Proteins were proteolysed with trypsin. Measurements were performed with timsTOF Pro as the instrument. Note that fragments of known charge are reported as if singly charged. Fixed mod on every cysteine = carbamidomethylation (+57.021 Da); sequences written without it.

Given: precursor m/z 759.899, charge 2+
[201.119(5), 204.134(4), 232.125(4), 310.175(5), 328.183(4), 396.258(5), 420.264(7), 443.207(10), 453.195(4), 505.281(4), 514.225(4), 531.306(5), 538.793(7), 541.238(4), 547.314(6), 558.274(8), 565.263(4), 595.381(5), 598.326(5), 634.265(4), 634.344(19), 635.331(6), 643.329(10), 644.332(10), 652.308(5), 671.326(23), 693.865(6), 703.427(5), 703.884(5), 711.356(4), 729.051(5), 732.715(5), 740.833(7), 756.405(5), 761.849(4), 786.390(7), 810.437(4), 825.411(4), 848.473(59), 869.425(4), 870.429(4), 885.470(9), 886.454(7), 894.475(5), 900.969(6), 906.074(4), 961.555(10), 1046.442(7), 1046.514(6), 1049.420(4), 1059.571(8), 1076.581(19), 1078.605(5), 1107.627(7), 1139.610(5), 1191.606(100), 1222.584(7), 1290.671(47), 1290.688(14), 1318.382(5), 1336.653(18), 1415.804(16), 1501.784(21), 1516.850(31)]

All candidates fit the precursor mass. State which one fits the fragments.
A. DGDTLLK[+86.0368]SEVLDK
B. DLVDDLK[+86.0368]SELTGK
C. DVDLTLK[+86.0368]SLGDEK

The answer is B, DLVDDLK[+86.0368]SELTGK. b and y ions with a match: 0 for A, 13 for B and 3 for C.

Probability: 90%
Fragment annotation:
y2	204.134
b3-H2O	310.175
b3	328.183
b4	443.207
y9 2+	538.793
y5	547.314
internal DDLK[+86.0368]	558.274
y6	634.344
a6	643.329
b6	671.326
y12-NH3 2+	693.865
y7	848.473
b7	885.470
y8	961.555
y9-NH3	1059.571
y9	1076.581
y10	1191.606
y11	1290.671